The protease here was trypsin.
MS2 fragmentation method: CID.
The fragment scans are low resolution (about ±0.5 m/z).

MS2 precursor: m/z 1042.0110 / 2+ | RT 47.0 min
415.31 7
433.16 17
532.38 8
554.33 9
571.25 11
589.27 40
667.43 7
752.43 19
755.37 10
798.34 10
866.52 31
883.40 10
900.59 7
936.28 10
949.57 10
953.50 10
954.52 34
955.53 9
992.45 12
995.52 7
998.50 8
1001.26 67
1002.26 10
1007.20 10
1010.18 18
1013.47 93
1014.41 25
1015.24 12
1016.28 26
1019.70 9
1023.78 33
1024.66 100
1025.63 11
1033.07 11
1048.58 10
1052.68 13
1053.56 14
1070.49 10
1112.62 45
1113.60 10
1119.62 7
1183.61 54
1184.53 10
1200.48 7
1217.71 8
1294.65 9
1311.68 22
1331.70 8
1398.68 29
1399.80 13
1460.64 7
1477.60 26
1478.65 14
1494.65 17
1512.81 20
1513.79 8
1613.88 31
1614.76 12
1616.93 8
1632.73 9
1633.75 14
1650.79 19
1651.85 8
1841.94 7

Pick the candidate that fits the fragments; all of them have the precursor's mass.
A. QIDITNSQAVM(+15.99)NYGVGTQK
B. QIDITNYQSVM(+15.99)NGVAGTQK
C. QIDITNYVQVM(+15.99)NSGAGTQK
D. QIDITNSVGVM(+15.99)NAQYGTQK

Candidate A: QIDITNSQAVM(+15.99)NYGVGTQK.

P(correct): 99%
Explained peaks:
* 415.31 = y4-H2O
* 433.16 = y4
* 532.38 = y5
* 554.33 = b5-NH3
* 571.25 = b5
* 589.27 = y6
* 667.43 = b6-H2O
* 752.43 = y7
* 755.37 = b7-NH3
* 866.52 = y8
* 883.40 = b8-NH3
* 900.59 = b8
* 953.50 = b9-H2O
* 954.52 = b9-NH3
* 955.53 = b9-NH3 iso1
* 995.52 = y9-H2O
* 1013.47 = y9
* 1014.41 = y9 iso1
* 1033.07 = precursor-H2O++
* 1053.56 = b10-NH3
* 1070.49 = b10
* 1112.62 = y10
* 1113.60 = y10 iso1
* 1183.61 = y11
* 1184.53 = y11 iso1
* 1200.48 = b11-NH3
* 1217.71 = b11
* 1294.65 = y12-NH3
* 1311.68 = y12
* 1331.70 = b12
* 1398.68 = y13
* 1399.80 = y13 iso1
* 1477.60 = b13-NH3
* 1478.65 = b13-NH3 iso1
* 1494.65 = b13
* 1512.81 = y14
* 1513.79 = y14 iso1
* 1613.88 = y15
* 1614.76 = y15 iso1
* 1632.73 = b15-H2O
* 1633.75 = b15-NH3
* 1650.79 = b15
* 1651.85 = b15 iso1
* 1841.94 = y17